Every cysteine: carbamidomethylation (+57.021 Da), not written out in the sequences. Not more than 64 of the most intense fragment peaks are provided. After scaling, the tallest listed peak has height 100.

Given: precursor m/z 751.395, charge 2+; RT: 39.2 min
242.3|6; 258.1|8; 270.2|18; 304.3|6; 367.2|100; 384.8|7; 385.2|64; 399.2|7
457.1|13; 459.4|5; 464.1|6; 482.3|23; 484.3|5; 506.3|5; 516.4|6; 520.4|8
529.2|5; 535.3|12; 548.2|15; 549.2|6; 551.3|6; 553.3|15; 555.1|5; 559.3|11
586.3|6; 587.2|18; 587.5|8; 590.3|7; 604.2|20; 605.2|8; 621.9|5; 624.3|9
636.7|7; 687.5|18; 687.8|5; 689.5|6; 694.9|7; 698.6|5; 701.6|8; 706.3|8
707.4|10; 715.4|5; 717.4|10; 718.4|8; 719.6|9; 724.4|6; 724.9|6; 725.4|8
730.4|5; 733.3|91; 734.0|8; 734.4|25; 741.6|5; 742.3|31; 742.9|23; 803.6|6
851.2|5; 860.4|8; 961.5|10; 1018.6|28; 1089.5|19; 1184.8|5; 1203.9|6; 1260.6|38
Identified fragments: 459.4 -> y4, 590.3 -> y5 +M, 689.5 -> y6 +V, 803.6 -> y7 +N, 860.4 -> y8 +G, 961.5 -> y9 +T, 1018.6 -> y10 +G, 1089.5 -> y11 +A, 1260.6 -> y13 +GN, 694.9 -> y14^2 +K, 242.3 -> b2 +LK, 484.3 -> b5 +GNA, 624.3 -> b7-H2O, 385.2 -> a4, 742.3 -> p-H2O^2
Leading candidate: LKGNAGTGNVMNAVR [0.99]
Modifications: none; Molecular formula: C61H108N22O20S; Intensity explained: 28%; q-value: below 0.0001; Protein: pyridoxal 5'-phosphate synthase (glutamine hydrolyzing) (AB1Y20_006409, A0AB34J3V0); Residues: 415-429; Precursor neutral mass: 1500.775 Da; Stretches of unproven order: G3-N4, N12-R15

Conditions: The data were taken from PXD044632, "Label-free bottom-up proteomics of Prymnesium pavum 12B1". Sample species: Prymnesium parvum. Recorded for this sample: strain: 12B1; material: lyophilized cell pellet; extract: tryptic peptides (urea/SDS lysate). Enzymatic digestion was performed using trypsin. MS instrument: Orbitrap Fusion | fragmentation: CID. Expect fragment mass errors of up to 0.5 m/z.